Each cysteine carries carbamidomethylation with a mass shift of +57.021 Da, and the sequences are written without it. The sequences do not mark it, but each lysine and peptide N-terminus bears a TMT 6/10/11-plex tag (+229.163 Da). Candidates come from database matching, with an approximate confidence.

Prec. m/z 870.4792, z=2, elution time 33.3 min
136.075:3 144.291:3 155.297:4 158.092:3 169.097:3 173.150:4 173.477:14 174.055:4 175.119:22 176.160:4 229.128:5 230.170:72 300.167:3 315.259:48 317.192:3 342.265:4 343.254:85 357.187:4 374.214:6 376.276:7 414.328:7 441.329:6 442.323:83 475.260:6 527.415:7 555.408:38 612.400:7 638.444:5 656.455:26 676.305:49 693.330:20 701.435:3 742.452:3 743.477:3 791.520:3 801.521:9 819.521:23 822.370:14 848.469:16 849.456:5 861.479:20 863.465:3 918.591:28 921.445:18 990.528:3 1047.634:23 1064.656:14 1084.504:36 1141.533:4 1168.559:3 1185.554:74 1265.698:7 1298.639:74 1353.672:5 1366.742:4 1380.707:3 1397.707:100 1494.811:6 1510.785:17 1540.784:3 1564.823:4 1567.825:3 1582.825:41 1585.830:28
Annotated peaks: y(12) at 1397.71 | b(1) at 343.25 | b(2) at 442.32 | y(11) at 1298.64 | y(10) at 1185.55 | intact tag at 230.17 | y(6)-17 at 676.31 | a(1) at 315.26 | b(3) at 555.41 | y(9) at 1084.50 | b(6) at 918.59 | b(4) at 656.46 | b(5) at 819.52 | b(7) at 1047.63 | y(1) at 175.12 | prec-18^2 at 861.48 | y(6) at 693.33 | y(8) at 921.45 | y(7) at 822.37 | b(8) at 1265.70 | a(2) at 414.33 | a(3) at 527.42 | y(4) at 374.21 | b(11) at 1494.81 | y(5) at 475.26 | b(4)-18 at 638.44 | y(2)-17 at 229.13 | b(9) at 1366.74 | y(4)-17 at 357.19 | a(5) at 791.52 | y(3)-17 at 300.17 | immonium Y at 136.08 | y(1)-17 at 158.09 | y(3) at 317.19
Interpretation: IVITYVEW[+31.9898]TGAAR
Chance of being right: 90%
Modifications: dioxidation on W8 | Error: -1.1 ppm | Share of listed intensity explained: 80% | Bonds covered: 12 of 12 | Protein: Fibrocystin-L (CHLRE_07g340450v5, A0A2K3DKH4) | Protein positions: 1639-1651 | Organism: Chlamydomonas reinhardtii | Observed mass: 1738.944 Da | Residues the ladder does not order: none

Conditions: Sampled organism(s): Chlamydomonas reinhardtii. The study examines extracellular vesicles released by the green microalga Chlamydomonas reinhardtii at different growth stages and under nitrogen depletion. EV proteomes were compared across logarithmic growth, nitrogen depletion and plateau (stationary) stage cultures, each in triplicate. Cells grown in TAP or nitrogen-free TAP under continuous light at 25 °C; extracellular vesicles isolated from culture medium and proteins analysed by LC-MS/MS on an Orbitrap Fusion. Sample conditions: material: extracellular vesicles from culture medium. The digestion used trypsin. Fragmentation by HCD; spectra measured on Orbitrap Fusion.